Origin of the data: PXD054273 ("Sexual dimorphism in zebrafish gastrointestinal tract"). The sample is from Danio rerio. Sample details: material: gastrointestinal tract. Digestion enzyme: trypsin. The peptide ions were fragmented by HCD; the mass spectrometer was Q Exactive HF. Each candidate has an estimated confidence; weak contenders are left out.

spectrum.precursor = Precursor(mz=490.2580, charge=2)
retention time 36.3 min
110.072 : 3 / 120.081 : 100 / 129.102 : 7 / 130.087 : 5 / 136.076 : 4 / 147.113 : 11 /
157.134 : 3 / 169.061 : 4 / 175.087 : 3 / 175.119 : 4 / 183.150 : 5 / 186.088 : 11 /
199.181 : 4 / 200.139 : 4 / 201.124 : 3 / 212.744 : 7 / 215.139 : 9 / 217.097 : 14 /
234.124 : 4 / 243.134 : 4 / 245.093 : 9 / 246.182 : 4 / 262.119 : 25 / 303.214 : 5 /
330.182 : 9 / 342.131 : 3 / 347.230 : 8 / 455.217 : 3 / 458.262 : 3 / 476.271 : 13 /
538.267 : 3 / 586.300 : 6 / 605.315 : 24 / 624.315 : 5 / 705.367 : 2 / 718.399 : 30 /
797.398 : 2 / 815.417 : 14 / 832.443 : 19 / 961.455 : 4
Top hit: FNIEETVK, 99%
Modified residues: none
Theoretical neutral mass: 978.5022 Da
Precursor mass error: -0.8 ppm
Matched intensity: 73%
Protein match: Apolipoprotein Bb, tandem duplicate 1 isoform X1 (apobb.1, A0A8M2B7H0)
Location: 2214-2221
Precursor neutral mass: 978.501 Da
Order not fixed by the main ion series: none
Fragment ions: y1 = 147.113, y2 = 246.182, y3 = 347.230, y4 = 476.271, y5 = 605.315, y6 = 718.399, y7 = 832.443, b2 = 262.119, y1-H2O = 129.102, y1-NH3 = 130.087, y4-H2O = 458.262, y7-NH3 = 815.417, b2-NH3 = 245.093, a2 = 234.124, internal TV = 201.124, internal IE-CO = 215.139, internal IE = 243.134, immonium F = 120.081